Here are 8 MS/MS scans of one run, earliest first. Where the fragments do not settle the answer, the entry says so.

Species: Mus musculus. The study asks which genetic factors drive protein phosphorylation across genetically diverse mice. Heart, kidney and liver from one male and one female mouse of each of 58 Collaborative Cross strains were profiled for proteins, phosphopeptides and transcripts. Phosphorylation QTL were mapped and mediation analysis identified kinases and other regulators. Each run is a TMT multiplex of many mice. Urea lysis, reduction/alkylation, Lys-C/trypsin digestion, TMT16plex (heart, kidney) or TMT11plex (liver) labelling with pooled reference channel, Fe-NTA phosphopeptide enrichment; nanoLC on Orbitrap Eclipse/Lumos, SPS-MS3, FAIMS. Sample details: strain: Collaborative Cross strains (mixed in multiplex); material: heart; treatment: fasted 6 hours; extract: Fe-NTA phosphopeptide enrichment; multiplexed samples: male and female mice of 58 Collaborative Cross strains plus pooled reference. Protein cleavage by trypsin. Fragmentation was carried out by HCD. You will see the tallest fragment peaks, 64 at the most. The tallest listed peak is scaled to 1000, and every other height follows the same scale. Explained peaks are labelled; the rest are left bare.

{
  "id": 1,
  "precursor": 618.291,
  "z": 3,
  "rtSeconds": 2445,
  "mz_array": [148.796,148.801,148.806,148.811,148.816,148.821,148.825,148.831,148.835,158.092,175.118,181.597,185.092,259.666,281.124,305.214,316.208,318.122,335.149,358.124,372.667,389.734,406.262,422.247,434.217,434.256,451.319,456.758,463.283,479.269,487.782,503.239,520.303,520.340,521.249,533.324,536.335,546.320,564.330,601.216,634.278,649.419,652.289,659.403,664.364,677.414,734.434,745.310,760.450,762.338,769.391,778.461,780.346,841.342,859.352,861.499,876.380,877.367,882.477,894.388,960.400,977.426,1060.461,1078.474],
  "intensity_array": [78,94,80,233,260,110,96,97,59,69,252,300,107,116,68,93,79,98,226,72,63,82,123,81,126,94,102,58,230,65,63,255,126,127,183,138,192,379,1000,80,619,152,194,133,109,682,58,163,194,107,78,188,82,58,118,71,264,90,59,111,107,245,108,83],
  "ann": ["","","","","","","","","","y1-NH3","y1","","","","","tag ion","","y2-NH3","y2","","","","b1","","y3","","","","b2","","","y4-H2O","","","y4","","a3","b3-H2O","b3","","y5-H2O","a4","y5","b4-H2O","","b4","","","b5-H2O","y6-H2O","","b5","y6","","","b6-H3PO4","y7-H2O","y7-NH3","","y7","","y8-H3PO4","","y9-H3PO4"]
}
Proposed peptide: [TMTpro]-TGTLTT[Phospho]NQMSVC[Carbamidomethyl]R, 0.75; or [TMTpro]-TGTLTTNQMS[Phospho]VC[Carbamidomethyl]R, 0.25

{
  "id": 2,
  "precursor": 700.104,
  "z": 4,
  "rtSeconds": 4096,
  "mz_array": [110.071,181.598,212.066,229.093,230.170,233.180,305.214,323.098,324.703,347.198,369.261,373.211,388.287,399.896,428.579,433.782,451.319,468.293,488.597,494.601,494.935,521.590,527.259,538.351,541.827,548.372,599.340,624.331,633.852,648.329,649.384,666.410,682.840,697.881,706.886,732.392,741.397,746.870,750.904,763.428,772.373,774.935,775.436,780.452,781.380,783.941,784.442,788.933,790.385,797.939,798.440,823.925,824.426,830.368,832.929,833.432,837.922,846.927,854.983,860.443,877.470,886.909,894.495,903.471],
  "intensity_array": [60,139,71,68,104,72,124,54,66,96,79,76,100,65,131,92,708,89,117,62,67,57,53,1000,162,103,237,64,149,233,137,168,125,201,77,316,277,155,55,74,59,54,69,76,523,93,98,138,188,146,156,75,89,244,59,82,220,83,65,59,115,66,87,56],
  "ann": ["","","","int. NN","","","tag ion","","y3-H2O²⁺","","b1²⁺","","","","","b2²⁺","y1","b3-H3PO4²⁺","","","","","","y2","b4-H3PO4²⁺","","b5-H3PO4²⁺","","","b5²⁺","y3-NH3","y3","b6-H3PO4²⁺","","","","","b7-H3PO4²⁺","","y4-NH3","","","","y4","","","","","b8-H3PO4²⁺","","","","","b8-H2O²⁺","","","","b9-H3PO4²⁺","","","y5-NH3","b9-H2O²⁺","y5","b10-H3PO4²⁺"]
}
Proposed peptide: [TMTpro]-K[TMTpro]ES[Phospho]FDS[Phospho]QSLINNQSK[TMTpro], 0.90; or [TMTpro]-K[TMTpro]ES[Phospho]FDSQS[Phospho]LINNQSK[TMTpro], 0.05
Organism: Mus musculus
Residues whose order the peaks leave open: S3-D5, S6-I10

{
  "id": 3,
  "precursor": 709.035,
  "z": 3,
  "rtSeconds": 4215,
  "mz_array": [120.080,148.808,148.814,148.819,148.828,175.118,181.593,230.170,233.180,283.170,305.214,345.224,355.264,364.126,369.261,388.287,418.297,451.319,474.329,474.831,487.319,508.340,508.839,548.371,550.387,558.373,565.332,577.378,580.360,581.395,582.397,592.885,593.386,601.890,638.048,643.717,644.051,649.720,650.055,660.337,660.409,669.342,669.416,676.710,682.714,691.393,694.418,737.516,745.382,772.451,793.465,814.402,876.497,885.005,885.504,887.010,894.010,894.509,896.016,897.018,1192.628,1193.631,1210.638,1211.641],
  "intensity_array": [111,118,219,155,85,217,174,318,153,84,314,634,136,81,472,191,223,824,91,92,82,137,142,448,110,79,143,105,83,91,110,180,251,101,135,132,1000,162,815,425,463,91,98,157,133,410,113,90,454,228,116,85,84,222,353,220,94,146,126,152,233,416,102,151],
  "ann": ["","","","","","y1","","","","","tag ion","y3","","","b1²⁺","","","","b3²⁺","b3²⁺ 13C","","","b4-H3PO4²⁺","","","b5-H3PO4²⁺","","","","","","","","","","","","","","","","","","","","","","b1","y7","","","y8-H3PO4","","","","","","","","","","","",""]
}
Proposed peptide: [TMTpro]-K[TMTpro]PLS[Phospho]VS[Phospho]PSTDGLR, 0.98
Residues whose order the peaks leave open: P2-L3, S4-S6, P7-D10, G11-L12

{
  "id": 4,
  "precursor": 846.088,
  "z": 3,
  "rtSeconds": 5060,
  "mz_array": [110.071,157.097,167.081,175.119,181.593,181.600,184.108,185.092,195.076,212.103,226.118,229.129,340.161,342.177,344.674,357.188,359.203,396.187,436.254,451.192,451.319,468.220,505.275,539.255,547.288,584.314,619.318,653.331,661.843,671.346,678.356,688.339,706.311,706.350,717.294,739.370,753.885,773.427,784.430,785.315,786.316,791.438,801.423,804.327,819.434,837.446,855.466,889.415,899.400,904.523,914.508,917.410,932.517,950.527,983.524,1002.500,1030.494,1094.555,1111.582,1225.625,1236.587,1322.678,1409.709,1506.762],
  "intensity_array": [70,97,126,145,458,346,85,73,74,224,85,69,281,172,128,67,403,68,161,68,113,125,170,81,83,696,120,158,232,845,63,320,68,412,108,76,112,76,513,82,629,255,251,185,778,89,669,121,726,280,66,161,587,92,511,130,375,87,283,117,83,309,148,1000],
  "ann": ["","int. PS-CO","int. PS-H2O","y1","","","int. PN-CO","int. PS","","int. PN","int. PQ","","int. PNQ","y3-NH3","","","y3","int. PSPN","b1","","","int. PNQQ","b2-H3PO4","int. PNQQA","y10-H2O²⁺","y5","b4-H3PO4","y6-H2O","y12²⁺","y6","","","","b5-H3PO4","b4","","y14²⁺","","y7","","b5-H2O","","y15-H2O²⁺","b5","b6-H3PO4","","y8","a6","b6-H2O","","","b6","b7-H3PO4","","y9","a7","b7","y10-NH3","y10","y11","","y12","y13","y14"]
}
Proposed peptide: [TMTpro]-MS[Phospho]GGSLIPSPNQQALSPQPSR, 0.99
Organism: Mus musculus
Residues whose order the peaks leave open: S2-G4, P17-Q18, P19-S20

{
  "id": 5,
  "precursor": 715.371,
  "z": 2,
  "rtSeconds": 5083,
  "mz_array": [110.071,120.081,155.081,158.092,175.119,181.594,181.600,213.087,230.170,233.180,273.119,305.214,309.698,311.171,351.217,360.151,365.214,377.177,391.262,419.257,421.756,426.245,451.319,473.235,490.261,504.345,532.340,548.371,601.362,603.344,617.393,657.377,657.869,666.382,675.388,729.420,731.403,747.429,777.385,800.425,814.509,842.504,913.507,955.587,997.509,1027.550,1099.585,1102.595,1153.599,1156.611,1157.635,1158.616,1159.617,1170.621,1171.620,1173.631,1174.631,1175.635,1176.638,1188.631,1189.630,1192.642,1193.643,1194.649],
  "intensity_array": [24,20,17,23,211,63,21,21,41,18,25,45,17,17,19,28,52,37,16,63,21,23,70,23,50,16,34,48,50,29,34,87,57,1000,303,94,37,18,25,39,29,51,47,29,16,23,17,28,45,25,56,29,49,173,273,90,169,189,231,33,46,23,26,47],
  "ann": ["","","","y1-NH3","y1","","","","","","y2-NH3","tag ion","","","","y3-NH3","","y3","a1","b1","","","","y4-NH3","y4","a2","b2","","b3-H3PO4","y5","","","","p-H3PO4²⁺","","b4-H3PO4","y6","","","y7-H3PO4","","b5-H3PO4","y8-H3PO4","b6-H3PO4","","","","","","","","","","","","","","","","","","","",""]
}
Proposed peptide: [TMTpro]-NLS[Phospho]QILSDR, 0.99
Organism: Mus musculus
Residues whose order the peaks leave open: S7-D8

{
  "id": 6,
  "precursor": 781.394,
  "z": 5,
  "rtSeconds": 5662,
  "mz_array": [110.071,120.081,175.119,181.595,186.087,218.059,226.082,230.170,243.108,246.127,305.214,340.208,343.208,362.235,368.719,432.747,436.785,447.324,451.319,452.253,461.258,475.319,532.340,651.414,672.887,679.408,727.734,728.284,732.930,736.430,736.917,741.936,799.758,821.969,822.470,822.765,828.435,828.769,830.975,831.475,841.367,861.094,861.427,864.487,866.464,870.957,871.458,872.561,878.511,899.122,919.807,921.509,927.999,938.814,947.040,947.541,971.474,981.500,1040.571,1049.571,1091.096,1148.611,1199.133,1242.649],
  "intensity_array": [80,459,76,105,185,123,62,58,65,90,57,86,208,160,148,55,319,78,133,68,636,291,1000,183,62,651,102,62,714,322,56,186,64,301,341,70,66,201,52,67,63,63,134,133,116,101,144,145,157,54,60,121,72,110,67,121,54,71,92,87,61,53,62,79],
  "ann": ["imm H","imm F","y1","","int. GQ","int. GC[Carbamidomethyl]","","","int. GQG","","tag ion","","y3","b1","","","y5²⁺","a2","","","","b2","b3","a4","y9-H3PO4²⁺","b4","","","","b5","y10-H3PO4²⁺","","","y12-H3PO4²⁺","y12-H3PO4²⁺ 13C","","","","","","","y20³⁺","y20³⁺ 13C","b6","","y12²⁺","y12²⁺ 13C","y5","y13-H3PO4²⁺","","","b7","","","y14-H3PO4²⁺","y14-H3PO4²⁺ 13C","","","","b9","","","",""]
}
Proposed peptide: [TMTpro]-GIGFGQGAGC[Carbamidomethyl]LSTDTGEHLGLQFQQS[Phospho]PK[TMTpro]PAR, 0.99
Organism: Mus musculus
Residues whose order the peaks leave open: A8-G9, C10-L11, S12-L19, G20-S26, P27-K28, P29-A30

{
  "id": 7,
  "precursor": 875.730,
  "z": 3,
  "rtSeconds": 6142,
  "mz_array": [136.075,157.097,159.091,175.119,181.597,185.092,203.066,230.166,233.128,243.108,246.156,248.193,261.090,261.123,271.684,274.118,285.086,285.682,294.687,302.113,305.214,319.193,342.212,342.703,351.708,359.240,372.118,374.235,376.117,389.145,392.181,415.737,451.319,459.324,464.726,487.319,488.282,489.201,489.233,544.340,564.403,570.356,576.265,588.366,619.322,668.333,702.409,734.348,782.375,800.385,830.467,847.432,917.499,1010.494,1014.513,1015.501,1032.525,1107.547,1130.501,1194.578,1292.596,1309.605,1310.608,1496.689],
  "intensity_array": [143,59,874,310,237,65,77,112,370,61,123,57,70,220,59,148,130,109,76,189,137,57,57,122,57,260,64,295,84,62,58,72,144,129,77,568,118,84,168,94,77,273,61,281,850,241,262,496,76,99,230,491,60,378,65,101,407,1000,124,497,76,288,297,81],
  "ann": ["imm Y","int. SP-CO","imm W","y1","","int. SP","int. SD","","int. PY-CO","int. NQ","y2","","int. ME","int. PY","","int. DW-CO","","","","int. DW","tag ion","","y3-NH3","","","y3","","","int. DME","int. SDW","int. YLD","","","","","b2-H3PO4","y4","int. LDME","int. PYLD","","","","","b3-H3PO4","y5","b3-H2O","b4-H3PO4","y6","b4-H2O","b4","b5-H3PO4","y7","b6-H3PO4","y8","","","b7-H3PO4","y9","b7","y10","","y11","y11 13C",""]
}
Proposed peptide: [TMTpro]-S[Phospho]LTNQSDWDSPYLDMELAR, 0.99
Organism: Mus musculus
Residues whose order the peaks leave open: S1-N4, Q5-D7

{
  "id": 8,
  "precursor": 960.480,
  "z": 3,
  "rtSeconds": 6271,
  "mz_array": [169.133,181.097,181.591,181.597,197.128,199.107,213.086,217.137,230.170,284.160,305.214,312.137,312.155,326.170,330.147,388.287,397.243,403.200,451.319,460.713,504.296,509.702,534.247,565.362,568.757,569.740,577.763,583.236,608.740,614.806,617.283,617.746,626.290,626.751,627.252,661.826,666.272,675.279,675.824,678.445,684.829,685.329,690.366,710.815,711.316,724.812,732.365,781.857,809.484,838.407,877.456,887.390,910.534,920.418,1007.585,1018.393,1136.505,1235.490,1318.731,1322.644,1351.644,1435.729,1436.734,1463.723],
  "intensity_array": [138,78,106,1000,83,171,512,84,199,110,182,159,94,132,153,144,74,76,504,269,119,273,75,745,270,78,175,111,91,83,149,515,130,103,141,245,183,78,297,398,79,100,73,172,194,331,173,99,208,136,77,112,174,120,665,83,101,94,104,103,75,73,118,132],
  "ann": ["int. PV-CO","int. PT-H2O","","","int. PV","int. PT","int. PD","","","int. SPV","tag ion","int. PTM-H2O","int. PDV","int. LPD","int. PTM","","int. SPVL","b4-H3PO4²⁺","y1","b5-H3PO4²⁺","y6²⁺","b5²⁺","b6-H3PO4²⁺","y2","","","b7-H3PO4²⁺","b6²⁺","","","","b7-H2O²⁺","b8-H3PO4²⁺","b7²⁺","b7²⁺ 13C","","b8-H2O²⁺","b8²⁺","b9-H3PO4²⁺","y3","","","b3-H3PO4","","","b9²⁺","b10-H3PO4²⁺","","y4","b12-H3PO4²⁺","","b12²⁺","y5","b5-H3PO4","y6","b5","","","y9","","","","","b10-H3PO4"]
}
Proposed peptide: [TMTpro]-RC[Carbamidomethyl]S[Phospho]DDFSPVLPDVPTMINK[TMTpro], 0.99
Organism: Mus musculus
Residues whose order the peaks leave open: R1-D5, P11-D12